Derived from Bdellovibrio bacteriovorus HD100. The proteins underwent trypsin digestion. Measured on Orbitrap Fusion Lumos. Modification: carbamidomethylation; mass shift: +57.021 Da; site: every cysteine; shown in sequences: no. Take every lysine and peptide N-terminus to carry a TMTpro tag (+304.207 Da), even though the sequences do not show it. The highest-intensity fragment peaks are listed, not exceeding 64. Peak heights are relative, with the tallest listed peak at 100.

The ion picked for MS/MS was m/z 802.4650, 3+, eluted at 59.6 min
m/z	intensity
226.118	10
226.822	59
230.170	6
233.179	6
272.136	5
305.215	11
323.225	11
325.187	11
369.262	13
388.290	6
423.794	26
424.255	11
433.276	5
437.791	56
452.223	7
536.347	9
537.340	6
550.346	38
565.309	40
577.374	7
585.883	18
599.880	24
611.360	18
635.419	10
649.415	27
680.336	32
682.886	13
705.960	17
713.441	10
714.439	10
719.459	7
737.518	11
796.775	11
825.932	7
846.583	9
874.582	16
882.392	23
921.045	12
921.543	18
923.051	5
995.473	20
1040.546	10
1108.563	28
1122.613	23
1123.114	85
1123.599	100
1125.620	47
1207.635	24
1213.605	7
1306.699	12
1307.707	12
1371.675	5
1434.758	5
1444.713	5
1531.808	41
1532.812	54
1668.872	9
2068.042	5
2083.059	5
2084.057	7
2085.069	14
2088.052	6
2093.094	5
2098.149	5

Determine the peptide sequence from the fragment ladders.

Since the precursor at m/z 802.4650 has charge 3+, its neutral mass is 2404.373 Da.

y ions read from the C-terminal end; the starting point is water plus a proton (19.018):
y ion 452.223: +433.205 = a gap (residues unknown)
y ion 565.309: +113.086 = L/I
y ion 680.336: +115.027 = D
y ion 882.392: +202.056 = a gap consistent with D + S
y ion 995.473: +113.081 = L/I
y ion 1108.563: +113.090 = L/I
y ion 1207.635: +99.072 = V
y ion 1306.699: +99.064 = V
y ion 1434.758: +128.059 = Q
y ion 1531.808: +97.050 = P
y ion 1668.872: +137.064 = H
Between the last y ion and the whole peptide (MH+): 736.51 = K(+304.21) with the terminal +304.21

b ladder, starting at 1.007 for a proton, read from the N-terminus:
b1 737.518: +736.511 = K(+304.21) with the terminal +304.21
b2 874.582: +137.064 = H

These steps get as far as KHPQVVLL[gap 202.056]DL[gap 433.205], leaving the gaps open. Any L could be I.

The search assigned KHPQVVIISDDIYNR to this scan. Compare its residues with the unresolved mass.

SD accounts for the 202.056 gap (calc. 202.059).
YNR accounts for the 433.205 gap (calc. 433.207).
The peptide's calculated mass is 2404.372 Da.

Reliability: high, 99%
Explained peaks: 226.118 internal PQ | 272.136 y2-NH3+ | 305.215 tag ion | 325.187 internal PQV | 369.262 b1++ | 424.255 internal PQVV | 437.791 b2++ | 452.223 y3+ | 537.340 internal PQVVI | 550.346 b4++ | 565.309 y4+ | 599.880 b5++ | 649.415 b6++ | 680.336 y5+ | 705.960 b7++ | 737.518 b1+ | 825.932 y14-H2O++ | 846.583 a2+ | 874.582 b2+ | 882.392 y7+ | 921.045 b11++ | 921.543 b11++ isotope | 995.473 y8+ | 1108.563 y9+ | 1207.635 y10+ | 1306.699 y11+ | 1307.707 y11+ isotope | 1434.758 y12+ | 1531.808 y13+ | 1532.812 y13+ isotope | 1668.872 y14+